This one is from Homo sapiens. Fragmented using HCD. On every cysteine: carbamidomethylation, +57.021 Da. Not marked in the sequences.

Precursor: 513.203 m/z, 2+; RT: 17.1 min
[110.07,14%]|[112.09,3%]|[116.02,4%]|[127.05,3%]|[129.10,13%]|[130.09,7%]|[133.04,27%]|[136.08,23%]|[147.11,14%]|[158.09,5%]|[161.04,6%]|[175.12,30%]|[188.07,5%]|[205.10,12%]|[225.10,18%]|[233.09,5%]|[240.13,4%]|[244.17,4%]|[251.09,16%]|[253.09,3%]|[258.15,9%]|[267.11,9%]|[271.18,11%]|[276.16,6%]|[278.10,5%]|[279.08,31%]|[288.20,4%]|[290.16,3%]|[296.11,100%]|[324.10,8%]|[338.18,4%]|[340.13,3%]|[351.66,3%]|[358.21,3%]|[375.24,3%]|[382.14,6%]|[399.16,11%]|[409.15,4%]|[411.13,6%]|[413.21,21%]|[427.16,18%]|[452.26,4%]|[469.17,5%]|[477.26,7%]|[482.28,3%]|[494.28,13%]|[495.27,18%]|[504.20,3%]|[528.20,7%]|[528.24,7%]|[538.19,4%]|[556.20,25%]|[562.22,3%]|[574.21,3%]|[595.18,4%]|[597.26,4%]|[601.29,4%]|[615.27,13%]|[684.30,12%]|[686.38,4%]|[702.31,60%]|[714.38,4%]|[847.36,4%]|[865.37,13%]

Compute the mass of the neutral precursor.
It comes to 1024.391 Da, via (m/z − 1.00728) × 2.

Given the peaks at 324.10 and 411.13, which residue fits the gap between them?
The spacing comes out at 87.03. That corresponds to serine (S), residue mass 87.03.

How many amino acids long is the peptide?
The peptide is 8 residues long.

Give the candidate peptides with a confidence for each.
* CYSSDHEK (firm, 99%)

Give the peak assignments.
110.07 is imm H, 129.10 is y1-H2O, 130.09 is y1-NH3, 133.04 is a1, 136.08 is imm Y, 147.11 is y1, 225.10 is int DH-CO, 253.09 is int DH, 258.15 is y2-H2O, 267.11 is int HE, 276.16 is y2, 296.11 is a2, 324.10 is b2, 340.13 is int SDH, 351.66 is y6^2, 382.14 is int DHE, 411.13 is b3, 413.21 is y3, 427.16 is int SSDH, 469.17 is int SDHE, 504.20 is p-H2O^2, 528.24 is y4, 595.18 is b5-H2O, 597.26 is y5-H2O, 615.27 is y5, 684.30 is y6-H2O, 702.31 is y6, 847.36 is y7-H2O, 865.37 is y7